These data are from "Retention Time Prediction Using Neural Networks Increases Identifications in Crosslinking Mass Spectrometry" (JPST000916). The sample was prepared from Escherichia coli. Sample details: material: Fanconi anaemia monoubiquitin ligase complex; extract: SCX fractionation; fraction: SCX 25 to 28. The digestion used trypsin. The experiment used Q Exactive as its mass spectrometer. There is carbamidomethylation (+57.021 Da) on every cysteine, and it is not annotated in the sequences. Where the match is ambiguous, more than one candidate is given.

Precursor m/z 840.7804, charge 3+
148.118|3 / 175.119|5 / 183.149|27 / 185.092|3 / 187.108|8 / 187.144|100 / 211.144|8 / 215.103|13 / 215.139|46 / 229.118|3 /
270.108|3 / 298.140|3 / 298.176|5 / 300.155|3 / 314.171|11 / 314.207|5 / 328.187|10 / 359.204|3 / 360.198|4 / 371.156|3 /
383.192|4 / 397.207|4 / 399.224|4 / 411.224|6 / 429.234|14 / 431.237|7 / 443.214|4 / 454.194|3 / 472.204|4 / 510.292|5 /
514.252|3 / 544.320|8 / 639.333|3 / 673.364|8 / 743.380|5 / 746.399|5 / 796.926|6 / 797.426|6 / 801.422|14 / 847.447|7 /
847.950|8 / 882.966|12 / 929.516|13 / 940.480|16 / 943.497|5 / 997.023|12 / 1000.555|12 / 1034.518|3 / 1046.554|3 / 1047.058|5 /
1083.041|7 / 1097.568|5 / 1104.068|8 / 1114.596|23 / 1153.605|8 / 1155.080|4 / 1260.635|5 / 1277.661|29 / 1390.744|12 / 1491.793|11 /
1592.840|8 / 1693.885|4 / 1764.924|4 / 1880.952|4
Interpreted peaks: 175.119 is y1, 360.198 is y3, 431.237 is y4, 544.320 is y5, 673.364 is y6, 801.422 is y7, 929.516 is y8, 1000.555 is y9, 1114.596 is y10, 1277.661 is y11, 639.333 is y11^2, 1390.744 is y12, 1491.793 is y13, 746.399 is y13^2, 1592.840 is y14, 796.926 is y14^2, 1693.885 is y15, 847.447 is y15^2, 1764.924 is y16, 882.966 is y16^2, 940.480 is y17^2, 997.023 is y18^2, 1046.554 is y19^2, 1104.068 is y20^2, 1153.605 is y21^2, 215.139 is b2, 314.207 is b3, 429.234 is b4, 1097.568 is y10-NH3, 1260.635 is y11-NH3, 411.224 is b4-H2O, 510.292 is b5-H2O, 187.144 is a2, 187.108 is internal-VD-CO, 215.103 is internal-VD, 229.118 is internal-LD, 300.155 is internal-LDA, 314.171 is internal-VDV, 328.187 is internal-IVD, 399.224 is internal-VLDA, 443.214 is internal-DVLD, 797.426 is y14^2 M+1, 847.950 is y15^2 M+1, 1047.058 is y19^2 M+1
First choice: TIVDVLDATTTLYNAKQELANAR (prob. 0.99)
Mods: none
Formula: C109H182N30O38
Precursor error: -1.5 ppm
Backbone bonds with an ion: 20 of 22
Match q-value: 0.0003
From protein: Outer membrane protein TolC (tolC, P02930)
Position in protein: 390-412
Taxon: Escherichia coli